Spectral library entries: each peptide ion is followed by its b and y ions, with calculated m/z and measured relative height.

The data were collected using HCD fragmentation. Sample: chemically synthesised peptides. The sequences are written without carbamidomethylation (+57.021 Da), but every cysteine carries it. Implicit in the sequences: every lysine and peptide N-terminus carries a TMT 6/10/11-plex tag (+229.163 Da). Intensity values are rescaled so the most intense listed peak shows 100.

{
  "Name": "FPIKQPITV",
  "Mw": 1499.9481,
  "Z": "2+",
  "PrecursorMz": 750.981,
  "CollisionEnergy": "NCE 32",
  "ms2": [[219.134, 7, "y2"], [377.239, 100, "b1"], [429.271, 10, "y4"], [472.820, 16, "b4++"], [474.291, 3, "b2"], [536.850, 71, "b5++"], [557.329, 2, "y5"], [562.866, 9, "y8++"], [585.376, 11, "b6++"], [587.375, 6, "b3"], [641.918, 64, "b7++"], [692.442, 25, "b8++"], [914.587, 5, "y6"], [944.633, 3, "b4"], [1072.692, 5, "b5"], [1124.724, 24, "y8"]]
}

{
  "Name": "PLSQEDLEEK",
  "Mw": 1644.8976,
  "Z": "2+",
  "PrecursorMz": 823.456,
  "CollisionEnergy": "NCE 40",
  "ms2": [[327.223, 9, "b1"], [376.276, 89, "y1"], [440.307, 62, "b2"], [505.318, 58, "y2"], [527.339, 42, "b3"], [634.361, 33, "y3"], [655.398, 26, "b4"], [747.445, 65, "y4"], [784.440, 27, "b5"], [862.472, 27, "y5"], [899.467, 100, "b6"], [991.515, 19, "y6"], [1012.551, 23, "b7"], [1119.573, 12, "y7"], [1141.594, 29, "b8"], [1206.605, 27, "y8"], [1270.636, 15, "b9"], [1319.689, 8, "y9"]]
}

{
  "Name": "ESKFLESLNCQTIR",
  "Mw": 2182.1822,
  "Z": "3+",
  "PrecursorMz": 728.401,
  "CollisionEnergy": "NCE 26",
  "ms2": [[175.119, 33, "y1"], [532.331, 67, "b5++"], [596.853, 100, "b6++"], [696.911, 33, "b8++"], [991.499, 33, "y8"]]
}

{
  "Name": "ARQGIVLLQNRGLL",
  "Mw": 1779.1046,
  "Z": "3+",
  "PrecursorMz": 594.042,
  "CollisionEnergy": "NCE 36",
  "ms2": [[132.102, 15, "y1"], [229.158, 21, "b2++"], [229.658, 2, "y4++"], [245.186, 4, "y2"], [293.187, 9, "b3++"], [301.207, 2, "b1"], [321.698, 23, "b4++"], [350.709, 2, "y6++"], [378.240, 28, "b5++"], [407.251, 4, "y7++"], [427.774, 55, "b6++"], [457.308, 9, "b2"], [458.309, 6, "y4"], [484.316, 83, "b7++"], [513.327, 6, "y9++"], [540.858, 49, "b8++"], [572.352, 23, "y5"], [585.367, 2, "b3"], [604.887, 38, "b9++"], [642.388, 4, "b4"], [661.909, 19, "b10++"], [662.409, 11, "y12++"], [700.410, 51, "y6"], [740.460, 6, "y13++"], [755.473, 15, "b5"], [768.470, 4, "b12++"], [813.494, 100, "y7"], [825.012, 2, "b13++"], [854.541, 9, "b6"], [926.578, 38, "y8"], [967.625, 9, "b7"], [1025.647, 15, "y9"], [1080.709, 4, "b8"], [1138.731, 2, "y10"], [1195.752, 4, "y11"], [1323.811, 4, "y12"]]
}